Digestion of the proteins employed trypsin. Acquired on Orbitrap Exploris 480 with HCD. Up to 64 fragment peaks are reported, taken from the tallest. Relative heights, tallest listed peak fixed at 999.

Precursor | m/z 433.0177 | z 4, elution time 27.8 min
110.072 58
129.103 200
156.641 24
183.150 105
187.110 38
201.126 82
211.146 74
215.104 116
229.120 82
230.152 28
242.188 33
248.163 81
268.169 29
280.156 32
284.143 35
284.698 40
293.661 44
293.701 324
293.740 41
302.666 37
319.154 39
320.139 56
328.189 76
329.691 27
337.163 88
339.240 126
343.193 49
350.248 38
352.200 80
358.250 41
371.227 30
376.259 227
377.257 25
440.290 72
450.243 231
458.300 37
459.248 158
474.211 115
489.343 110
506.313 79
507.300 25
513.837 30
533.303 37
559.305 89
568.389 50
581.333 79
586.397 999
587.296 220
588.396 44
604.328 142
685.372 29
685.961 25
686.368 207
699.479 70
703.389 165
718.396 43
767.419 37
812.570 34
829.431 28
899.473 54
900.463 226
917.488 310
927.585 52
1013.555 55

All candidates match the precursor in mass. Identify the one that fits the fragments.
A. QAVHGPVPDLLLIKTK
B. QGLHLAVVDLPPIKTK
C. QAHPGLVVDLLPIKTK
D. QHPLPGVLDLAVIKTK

Answer C: QAHPGLVVDLLPIKTK.

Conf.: 0.99
Assigned peaks: imm(H) = 110.072, y(1)-H2O+ = 129.103, internal LP-CO = 183.150, internal VD-CO = 187.110, internal DL-CO = 201.126, internal LP = 211.146, internal VD = 215.104, internal DL = 229.120, y(2)-H2O+ = 230.152, internal IK = 242.188, y(2)+ = 248.163, internal PGL = 268.169, y(5)-H2O++ = 284.698, b(6)-H2O++ = 293.661, y(5)++ = 293.701, b(6)++ = 302.666, b(3)-H2O+ = 319.154, b(3)-NH3+ = 320.139, internal VDL = 328.189, b(3)+ = 337.163, internal PIK = 339.240, b(7)-H2O++ = 343.193, y(6)++ = 350.248, b(7)++ = 352.200, y(3)-H2O+ = 358.250, y(3)+ = 376.259, internal PIKT = 440.290, b(9)-H2O++ = 450.243, b(9)++ = 459.248, b(5)-NH3+ = 474.211, y(4)+ = 489.343, y(9)++ = 513.837, y(5)-H2O+ = 568.389, internal PGLVVD = 581.333, y(5)+ = 586.397, b(6)-NH3+ = 587.296, b(6)+ = 604.328, b(7)-H2O+ = 685.372, b(7)-NH3+ = 686.368, y(6)+ = 699.479, b(7)+ = 703.389, y(7)+ = 812.570, b(9)-H2O+ = 899.473, b(9)-NH3+ = 900.463, b(9)+ = 917.488, y(8)+ = 927.585, b(10)-NH3+ = 1013.555